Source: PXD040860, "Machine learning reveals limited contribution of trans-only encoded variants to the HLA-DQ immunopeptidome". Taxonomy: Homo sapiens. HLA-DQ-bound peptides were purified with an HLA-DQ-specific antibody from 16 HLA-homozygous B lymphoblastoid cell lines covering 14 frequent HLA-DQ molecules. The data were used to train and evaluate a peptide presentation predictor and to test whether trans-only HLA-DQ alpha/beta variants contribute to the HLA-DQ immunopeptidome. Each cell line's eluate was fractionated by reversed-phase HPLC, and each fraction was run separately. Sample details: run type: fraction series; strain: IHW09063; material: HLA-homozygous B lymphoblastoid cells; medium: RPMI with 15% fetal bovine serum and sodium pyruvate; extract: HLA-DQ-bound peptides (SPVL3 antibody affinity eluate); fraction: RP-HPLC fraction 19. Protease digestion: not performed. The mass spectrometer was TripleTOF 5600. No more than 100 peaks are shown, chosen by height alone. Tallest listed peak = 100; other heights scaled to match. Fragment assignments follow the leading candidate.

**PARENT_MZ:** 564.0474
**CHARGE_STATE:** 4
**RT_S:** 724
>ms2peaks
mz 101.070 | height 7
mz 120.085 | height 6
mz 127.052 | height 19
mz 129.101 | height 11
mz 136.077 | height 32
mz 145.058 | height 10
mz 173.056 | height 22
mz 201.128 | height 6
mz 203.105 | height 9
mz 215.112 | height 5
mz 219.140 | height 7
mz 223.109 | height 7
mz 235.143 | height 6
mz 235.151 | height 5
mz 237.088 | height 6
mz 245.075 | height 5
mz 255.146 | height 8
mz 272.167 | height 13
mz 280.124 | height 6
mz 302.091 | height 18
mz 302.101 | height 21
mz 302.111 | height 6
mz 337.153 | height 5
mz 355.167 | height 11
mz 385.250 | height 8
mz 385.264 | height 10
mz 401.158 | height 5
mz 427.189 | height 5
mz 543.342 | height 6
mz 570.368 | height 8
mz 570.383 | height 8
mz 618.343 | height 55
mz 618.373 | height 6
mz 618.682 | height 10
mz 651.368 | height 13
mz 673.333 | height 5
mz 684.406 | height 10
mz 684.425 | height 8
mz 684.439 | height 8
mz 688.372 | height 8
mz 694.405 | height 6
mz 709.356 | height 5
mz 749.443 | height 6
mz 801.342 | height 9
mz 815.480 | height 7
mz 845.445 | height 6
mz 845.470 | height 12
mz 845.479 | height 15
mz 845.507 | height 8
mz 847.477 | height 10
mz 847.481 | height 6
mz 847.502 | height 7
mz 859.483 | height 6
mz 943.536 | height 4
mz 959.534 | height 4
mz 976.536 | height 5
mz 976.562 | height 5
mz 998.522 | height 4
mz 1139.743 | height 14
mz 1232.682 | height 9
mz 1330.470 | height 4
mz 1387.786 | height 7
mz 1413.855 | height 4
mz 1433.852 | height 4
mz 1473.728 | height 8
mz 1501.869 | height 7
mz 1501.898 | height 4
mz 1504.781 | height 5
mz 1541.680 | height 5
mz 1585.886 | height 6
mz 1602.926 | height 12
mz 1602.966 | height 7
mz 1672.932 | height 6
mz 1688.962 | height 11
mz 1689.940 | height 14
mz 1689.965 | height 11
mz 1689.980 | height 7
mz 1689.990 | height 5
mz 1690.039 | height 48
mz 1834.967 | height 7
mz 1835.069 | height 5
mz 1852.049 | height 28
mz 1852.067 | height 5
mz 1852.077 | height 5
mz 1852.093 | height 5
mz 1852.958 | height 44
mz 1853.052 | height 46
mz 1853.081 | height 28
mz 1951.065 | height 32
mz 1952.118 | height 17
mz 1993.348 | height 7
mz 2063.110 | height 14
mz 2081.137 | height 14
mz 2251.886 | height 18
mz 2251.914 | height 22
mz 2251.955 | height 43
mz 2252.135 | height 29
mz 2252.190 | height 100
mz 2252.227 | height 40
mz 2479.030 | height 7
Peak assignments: 272.167 (y2), 385.250 (y3), 570.368 (y5), 684.406 (y6), 847.477 (y7), 976.536 (y8), 1232.682 (y10), 1501.869 (y12), 1602.926 (y13), 1689.940 (y14), 845.470 (y14^2), 1852.958 (y15), 618.343 (y15^3), 1952.118 (y16), 651.368 (y16^3), 2081.137 (y17), 694.405 (y17^3), 173.056 (b2), 302.101 (b3), 401.158 (b4), 255.146 (y2-NH3), 959.534 (y8-NH3), 1585.886 (y13-NH3), 1672.932 (y14-NH3), 1834.967 (y15-H2O), 2063.110 (y17-H2O), 145.058 (a2), 101.070 (imm(Q)), 136.077 (imm(Y)), 618.682 (y15^3 13C)
Best hit: GDEVYSTIRKQEYNGKIPR [very high, 99%]
Precursor error: +2.5 ppm; Cleavages seen: 13 of 18; Protein: Semaphorin-7A (SEMA7A, O75326); Protein positions: 184-202; Taxon: Homo sapiens; Neutral mass: 2252.160 Da